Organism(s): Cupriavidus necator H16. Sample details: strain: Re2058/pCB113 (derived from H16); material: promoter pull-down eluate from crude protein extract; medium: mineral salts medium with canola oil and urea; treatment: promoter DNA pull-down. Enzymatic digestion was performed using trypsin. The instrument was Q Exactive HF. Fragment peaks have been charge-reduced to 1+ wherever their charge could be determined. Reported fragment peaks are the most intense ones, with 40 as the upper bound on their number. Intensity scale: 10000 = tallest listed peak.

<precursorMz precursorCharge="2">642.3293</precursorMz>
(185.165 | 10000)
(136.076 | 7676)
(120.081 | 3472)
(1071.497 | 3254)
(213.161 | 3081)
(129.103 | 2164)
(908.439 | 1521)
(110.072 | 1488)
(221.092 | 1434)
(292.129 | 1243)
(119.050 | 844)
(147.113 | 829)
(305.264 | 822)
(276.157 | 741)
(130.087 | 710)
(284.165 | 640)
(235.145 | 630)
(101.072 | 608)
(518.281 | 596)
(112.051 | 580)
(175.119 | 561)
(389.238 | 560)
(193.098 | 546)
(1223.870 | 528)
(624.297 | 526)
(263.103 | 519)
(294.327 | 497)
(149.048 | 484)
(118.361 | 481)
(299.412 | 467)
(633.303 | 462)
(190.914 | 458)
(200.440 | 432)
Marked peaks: y1 at 147.113, y2 at 276.157, y3 at 389.238, y4 at 518.281, y5 at 633.303, y8 at 908.439, y9 at 1071.497, b2 at 213.161, y1-18 at 129.103, y1-17 at 130.087, a2 at 185.165, int(YG-28) at 193.098, int(YG) at 221.092, int(FD) at 263.103, int(YGA) at 292.129, imm F at 120.081, imm Y at 136.076
Sequences that fit: {"IVYGAFDQ[+0.9840]IEK": "secure, 99%"}
Modified residues: deamidation on Q8
Formula: C60H90N12O19
Monoisotopic mass: 1282.6445 Da
Error: -0.4 ppm
Bond coverage: 7 of 10
Species: Cupriavidus necator
Order taken from the database: I1-V2, G4-F6